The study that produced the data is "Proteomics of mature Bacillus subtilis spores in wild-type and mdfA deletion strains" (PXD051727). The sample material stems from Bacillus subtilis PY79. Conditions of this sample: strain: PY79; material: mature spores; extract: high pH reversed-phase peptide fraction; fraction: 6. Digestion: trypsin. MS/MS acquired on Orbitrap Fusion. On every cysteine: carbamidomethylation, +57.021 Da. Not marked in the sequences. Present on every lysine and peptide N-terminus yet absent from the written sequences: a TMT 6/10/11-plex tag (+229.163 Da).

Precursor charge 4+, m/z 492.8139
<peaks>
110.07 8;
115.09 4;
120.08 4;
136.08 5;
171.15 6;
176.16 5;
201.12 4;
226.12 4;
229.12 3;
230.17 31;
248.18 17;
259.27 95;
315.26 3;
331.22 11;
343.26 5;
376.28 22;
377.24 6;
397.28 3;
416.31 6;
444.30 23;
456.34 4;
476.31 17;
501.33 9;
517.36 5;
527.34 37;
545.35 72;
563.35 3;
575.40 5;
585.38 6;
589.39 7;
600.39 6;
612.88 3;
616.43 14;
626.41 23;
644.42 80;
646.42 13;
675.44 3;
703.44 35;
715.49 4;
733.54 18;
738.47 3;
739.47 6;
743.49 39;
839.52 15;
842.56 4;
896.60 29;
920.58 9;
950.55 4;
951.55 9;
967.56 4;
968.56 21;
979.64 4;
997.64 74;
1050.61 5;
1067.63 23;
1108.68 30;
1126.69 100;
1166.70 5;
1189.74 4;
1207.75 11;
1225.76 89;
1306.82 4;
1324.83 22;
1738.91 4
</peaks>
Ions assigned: y1 at 376.28; y2 at 733.54; y3 at 896.60; y4 at 997.64; y5 at 1126.69; y6 at 1225.76; y7 at 1324.83; b1 at 331.22; b2 at 444.30; b3 at 545.35; b4 at 644.42; b5 at 743.49; b6 at 842.56; y4-H2O at 979.64; y5-H2O at 1108.68; y6-H2O at 1207.75; y7-H2O at 1306.82; b3-H2O at 527.34; b4-H2O at 626.41; a2 at 416.31; a3 at 517.36; a4 at 616.43; a5 at 715.49; internal-TV at 201.12; internal-VE at 229.12; imm(Y) at 136.08; tag ion at 230.17
Proposed peptides:
- TITVVVETYKK - very strong
Molecular formula: C83[13C]12H161N16[15N]3O24
Calculated monoisotopic mass: 1967.2275 Da
Mass error: -0.5 ppm
Intensity explained: 67%
From protein: Small ribosomal subunit protein uS17 (rpsQ, P12874)
Protein positions: 22-32
Species: Bacillus subtilis
Measured neutral mass: 1967.226 Da